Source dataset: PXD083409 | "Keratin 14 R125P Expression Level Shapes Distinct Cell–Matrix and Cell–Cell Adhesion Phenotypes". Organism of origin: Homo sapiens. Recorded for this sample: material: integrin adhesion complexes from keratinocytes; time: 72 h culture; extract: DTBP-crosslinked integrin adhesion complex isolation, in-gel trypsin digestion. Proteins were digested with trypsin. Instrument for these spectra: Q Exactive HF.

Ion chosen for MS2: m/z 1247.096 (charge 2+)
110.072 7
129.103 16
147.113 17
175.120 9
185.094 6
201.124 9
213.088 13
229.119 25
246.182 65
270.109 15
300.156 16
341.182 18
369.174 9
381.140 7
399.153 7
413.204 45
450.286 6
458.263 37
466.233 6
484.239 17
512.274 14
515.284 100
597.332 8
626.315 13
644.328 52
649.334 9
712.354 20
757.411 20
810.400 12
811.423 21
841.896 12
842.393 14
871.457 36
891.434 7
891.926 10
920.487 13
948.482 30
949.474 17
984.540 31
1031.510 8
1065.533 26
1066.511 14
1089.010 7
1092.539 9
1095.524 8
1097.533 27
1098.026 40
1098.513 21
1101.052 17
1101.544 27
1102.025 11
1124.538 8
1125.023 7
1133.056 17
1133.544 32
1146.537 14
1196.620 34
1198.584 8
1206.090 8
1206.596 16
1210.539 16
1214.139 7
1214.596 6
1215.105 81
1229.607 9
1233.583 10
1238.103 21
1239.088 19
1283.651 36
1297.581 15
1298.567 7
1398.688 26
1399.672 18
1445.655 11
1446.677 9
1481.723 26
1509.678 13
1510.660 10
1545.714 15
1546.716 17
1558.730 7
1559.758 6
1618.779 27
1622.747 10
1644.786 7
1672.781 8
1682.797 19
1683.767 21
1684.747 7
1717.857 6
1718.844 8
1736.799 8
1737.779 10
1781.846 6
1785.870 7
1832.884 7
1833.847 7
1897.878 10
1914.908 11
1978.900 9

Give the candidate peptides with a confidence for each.
VEAPSLDVHM(ox)DSPDINIEGPDVK (0.99)

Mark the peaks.
y1 +K: 147.113
y2 +V: 246.182
y4 +PD: 458.263
y5 +G: 515.284
y6 +E: 644.328
y7 +I: 757.411
y8 +N: 871.457
y9 +I: 984.540
y11 +PD: 1196.620
y12 +S: 1283.651
y13 +D: 1398.688
y14 +M(ox): 1545.714
y15 +H: 1682.797
y15 2+: 841.896
y16 +V: 1781.846
y16 2+: 891.434
y20 2+: 1097.533
y21 2+ +A: 1133.056
b2 +VE: 229.119
b3 +A: 300.156
b5 +PS: 484.239
b6 +L: 597.332
b7 +D: 712.354
b8 +V: 811.423
b9 +H: 948.482
b10 +M(ox): 1095.524
b11 +D: 1210.539
b12 +S: 1297.581
b14 +PD: 1509.678
b15 +I: 1622.747
b16 +N: 1736.799
b18 +IE: 1978.900
y1-H2O: 129.103
y6-H2O: 626.315
y14-CH4SO: 1481.723
y15-CH4SO: 1618.779
y16-CH4SO: 1717.857
y17-CH4SO: 1832.884
y20-CH4SO 2+: 1065.533
y20-NH3 2+: 1089.010
y21-NH3 2+: 1124.538
b5-H2O: 466.233
b12-CH4SO: 1233.583
b14-CH4SO: 1445.655
b16-CH4SO: 1672.781
b17-CH4SO: 1785.870
b18-CH4SO: 1914.908
a2: 201.124
a9: 920.487
parent-CH4SO 2+: 1215.105
parent-H2O 2+: 1238.103
internal PS: 185.094
internal PD: 213.088
internal GPD: 270.109
internal EGPD: 399.153
internal PSLD: 413.204
internal PSLDV: 512.274
internal PSLDVH: 649.334
imm H: 110.072
y15 2+ isotope: 842.393
y20 2+ isotope: 1098.026
y14 isotope: 1546.716

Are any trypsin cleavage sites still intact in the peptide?
No site was missed.

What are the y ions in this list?
y1, y2, y4, y5, y6, y7, y8, y9, y11, y12, y13, y14, y15, y16, y20 and y21.

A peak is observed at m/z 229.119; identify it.
The identity of the m/z 229.119 peak is b2: the first 2 residues (VE), charge 1+.

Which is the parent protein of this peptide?
Neuroblast differentiation-associated protein AHNAK (AHNAK, Q09666), residues 4949 to 4971.